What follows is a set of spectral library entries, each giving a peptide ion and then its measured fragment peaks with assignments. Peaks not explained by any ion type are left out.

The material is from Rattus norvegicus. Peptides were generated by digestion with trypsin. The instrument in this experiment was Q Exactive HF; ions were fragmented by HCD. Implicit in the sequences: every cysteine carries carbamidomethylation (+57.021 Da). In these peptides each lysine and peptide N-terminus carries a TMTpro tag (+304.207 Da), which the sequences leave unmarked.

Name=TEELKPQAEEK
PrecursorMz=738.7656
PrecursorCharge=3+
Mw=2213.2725
305.214 ... 96 = cleaved tag
378.267 ... 9 = a1
406.262 ... 29 = b1
451.320 ... 76 = y1
507.310 ... 9 = a2
535.305 ... 25 = b2
555.240 ... 9 = internal PQAEE
580.363 ... 31 = y2
605.370 ... 30 = b5++
636.351 ... 13 = a3
664.347 ... 57 = b3
709.405 ... 22 = y3
717.925 ... 9 = b7++
749.437 ... 13 = a4
777.431 ... 38 = b4
780.442 ... 28 = y4
804.477 ... 8 = internal EELK
817.963 ... 9 = b9++
987.542 ... 9 = y6-H2O
1005.554 ... 100 = y6
1209.731 ... 10 = b5
$$$$
Conf.: confident

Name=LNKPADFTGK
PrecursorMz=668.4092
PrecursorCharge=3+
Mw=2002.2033
120.081 ... 19 = Imm-F
284.124 ... 14 = internal PAD
305.214 ... 100 = cleaved tag
390.303 ... 24 = a1
418.298 ... 37 = b1
451.320 ... 80 = y1
508.341 ... 31 = y2
532.341 ... 26 = b2
609.389 ... 34 = y3
624.384 ... 15 = b6++
756.458 ... 28 = y4
871.485 ... 10 = y5
1039.574 ... 30 = y7
$$$$
Conf.: confident

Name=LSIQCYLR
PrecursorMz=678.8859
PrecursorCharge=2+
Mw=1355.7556
136.076 ... 77 = Imm-Y
158.093 ... 22 = y1-NH3
175.119 ... 100 = y1
271.176 ... 23 = y2-NH3
288.203 ... 14 = y2
305.214 ... 49 = cleaved tag
311.171 ... 8 = internal SIQ-H2O
329.182 ... 13 = internal SIQ
390.304 ... 26 = a1
418.299 ... 47 = b1
434.240 ... 10 = y3-NH3
437.186 ... 12 = internal CYL
451.266 ... 16 = y3
452.160 ... 11 = internal QCY
487.320 ... 14 = b2-H2O
489.213 ... 8 = internal SIQC
505.331 ... 45 = b2
594.271 ... 14 = y4-NH3
611.298 ... 13 = y4
618.415 ... 35 = b3
722.331 ... 9 = y5-NH3
739.357 ... 10 = y5
746.474 ... 32 = b4
906.504 ... 15 = b5
939.471 ... 20 = y7
$$$$
Conf.: confident